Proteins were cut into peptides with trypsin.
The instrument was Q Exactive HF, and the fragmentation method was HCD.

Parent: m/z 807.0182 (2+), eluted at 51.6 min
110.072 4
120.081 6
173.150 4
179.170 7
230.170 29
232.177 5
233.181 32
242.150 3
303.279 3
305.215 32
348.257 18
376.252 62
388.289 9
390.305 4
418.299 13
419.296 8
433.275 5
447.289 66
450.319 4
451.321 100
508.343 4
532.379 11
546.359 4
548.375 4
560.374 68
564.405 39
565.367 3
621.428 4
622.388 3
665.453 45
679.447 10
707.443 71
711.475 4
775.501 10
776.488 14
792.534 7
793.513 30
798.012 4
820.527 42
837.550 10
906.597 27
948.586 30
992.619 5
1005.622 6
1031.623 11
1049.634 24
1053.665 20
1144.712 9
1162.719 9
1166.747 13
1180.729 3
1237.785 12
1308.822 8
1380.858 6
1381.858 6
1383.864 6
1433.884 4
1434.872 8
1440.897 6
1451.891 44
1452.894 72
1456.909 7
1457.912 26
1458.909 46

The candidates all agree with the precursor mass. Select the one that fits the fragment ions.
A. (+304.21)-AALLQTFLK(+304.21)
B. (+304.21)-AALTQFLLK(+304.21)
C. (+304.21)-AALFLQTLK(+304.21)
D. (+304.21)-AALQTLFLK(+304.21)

C
Matched b and y ions: 11 for A, 10 for B, 16 for C and 11 for D.

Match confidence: firm, 99%
What each peak is: F immonium = 120.08; internal-LQ = 242.15; tag ion = 305.22; a1 = 348.26; b1 = 376.25; a2 = 419.30; b2 = 447.29; y1 = 451.32; a3 = 532.38; b3 = 560.37; y2 = 564.41; y3 = 665.45; a4 = 679.45; b4 = 707.44; y4-H2O = 775.50; y4-NH3 = 776.49; a5 = 792.53; y4 = 793.51; prec-H2O++ = 798.01; b5 = 820.53; y5 = 906.60; b6 = 948.59; b7-H2O = 1031.62; b7 = 1049.63; y6 = 1053.67; b8-H2O = 1144.71; b8 = 1162.72; y7 = 1166.75; y8 = 1237.79